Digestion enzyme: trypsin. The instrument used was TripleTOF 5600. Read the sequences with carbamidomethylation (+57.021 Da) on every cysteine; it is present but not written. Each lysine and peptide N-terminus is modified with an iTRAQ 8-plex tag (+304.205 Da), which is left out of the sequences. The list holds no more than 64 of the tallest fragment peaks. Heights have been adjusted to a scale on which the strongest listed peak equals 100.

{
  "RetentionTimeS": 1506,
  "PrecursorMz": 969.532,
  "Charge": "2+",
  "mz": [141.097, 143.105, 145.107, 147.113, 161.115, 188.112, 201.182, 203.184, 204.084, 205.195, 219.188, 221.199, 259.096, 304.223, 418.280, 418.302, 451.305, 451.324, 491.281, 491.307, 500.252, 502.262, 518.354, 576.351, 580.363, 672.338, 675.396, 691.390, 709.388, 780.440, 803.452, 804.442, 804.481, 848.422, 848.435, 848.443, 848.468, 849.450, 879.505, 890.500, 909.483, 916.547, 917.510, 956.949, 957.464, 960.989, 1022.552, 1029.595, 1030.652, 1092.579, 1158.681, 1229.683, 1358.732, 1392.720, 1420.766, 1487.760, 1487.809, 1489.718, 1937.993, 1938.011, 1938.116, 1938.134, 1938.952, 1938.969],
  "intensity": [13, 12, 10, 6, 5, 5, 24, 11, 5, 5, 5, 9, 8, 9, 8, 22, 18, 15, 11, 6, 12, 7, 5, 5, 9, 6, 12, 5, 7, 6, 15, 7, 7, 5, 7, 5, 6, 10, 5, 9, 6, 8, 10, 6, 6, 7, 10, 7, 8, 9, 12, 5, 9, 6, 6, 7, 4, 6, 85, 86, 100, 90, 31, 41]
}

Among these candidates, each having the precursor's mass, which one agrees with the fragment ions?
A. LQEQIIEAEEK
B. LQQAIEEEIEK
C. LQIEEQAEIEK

A fits best.

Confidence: fairly confident, 90%
Fragment ions: 451.324 is y1; 580.363 is y2; 780.440 is y4; 909.483 is y5; 1022.552 is y6; 418.302 is b1; 675.396 is b3; 803.452 is b4; 916.547 is b5; 1158.681 is b7; 1229.683 is b8; 1358.732 is b9; 1487.809 is b10; 691.390 is y3-18; 518.354 is a2